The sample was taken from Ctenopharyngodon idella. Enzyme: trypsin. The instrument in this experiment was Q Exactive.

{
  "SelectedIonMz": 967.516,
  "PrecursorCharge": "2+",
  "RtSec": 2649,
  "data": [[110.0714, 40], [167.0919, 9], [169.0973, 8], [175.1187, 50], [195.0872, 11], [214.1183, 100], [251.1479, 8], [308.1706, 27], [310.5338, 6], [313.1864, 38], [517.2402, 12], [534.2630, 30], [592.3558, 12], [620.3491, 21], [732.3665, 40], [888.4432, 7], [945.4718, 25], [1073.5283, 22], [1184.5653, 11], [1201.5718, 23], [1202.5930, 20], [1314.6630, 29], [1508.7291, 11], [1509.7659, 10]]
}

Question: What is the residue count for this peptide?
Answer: A total of 18 residues.

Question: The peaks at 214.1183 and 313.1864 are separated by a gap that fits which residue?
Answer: Observed difference: 99.0681. Matching residue: valine (V). Residue mass: 99.0684.

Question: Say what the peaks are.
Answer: 175.1187 -> y1 +R, 534.2630 -> y4 +PFD, 732.3665 -> y6 +PT, 888.4432 -> y8 +GV, 945.4718 -> y9 +G, 1073.5283 -> y10 +Q, 1201.5718 -> y11 +Q, 1314.6630 -> y12 +L, 1508.7291 -> y14 +GH, 214.1183 -> b2 +VN, 313.1864 -> b3 +V, 620.3491 -> b6 +LGH, 517.2402 -> y4-NH3, 1184.5653 -> y11-NH3, 592.3558 -> a6, 167.0919 -> GH-CO internal, 195.0872 -> GH internal, 251.1479 -> HL internal, 308.1706 -> LGH internal, 110.0714 -> imm(H)

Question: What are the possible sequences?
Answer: VNVLGHLQQGGVPTPFDR - high

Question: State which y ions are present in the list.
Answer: y1, y4, y6, y8, y9, y10, y11, y12 and y14.